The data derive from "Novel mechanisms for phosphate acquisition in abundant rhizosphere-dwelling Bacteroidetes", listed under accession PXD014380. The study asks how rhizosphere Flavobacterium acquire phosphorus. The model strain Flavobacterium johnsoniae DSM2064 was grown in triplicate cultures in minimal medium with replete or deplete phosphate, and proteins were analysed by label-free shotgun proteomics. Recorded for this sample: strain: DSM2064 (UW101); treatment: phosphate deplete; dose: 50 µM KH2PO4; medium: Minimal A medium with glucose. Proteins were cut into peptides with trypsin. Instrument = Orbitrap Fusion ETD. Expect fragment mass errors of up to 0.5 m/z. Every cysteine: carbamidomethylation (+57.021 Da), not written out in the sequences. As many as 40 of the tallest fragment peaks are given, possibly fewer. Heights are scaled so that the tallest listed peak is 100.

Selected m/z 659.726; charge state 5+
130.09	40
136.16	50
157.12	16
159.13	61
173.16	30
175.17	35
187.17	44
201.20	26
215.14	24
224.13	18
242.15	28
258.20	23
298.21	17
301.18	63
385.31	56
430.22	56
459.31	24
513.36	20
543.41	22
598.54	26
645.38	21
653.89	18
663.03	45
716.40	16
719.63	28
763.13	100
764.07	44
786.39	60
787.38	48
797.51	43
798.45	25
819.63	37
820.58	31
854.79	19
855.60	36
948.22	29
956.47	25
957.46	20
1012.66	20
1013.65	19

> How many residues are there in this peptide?
27 residues in total.

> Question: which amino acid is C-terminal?
Arginine, written R.

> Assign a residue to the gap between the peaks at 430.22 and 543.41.
Observed difference: 113.19. Matching residue: leucine or isoleucine (L/I). Residue mass: 113.08.

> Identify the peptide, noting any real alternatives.
YHELQDLGTTIEWAISIECTHHFQPLR
Confidence: 0.99

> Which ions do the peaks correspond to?
175.17,y1
385.31,y3
513.36,y4
797.51,y6
598.54,y9 2+
663.03,y10 2+
719.63,y11 2+
763.13,y12 2+
819.63,y13 2+
854.79,y14 2+
948.22,y15 2+
1012.66,y16 2+
301.18,b2
430.22,b3
543.41,b4
786.39,b6
956.47,b8
157.12,y1-H2O
136.16,Y immonium
159.13,W immonium
798.45,y6 isotope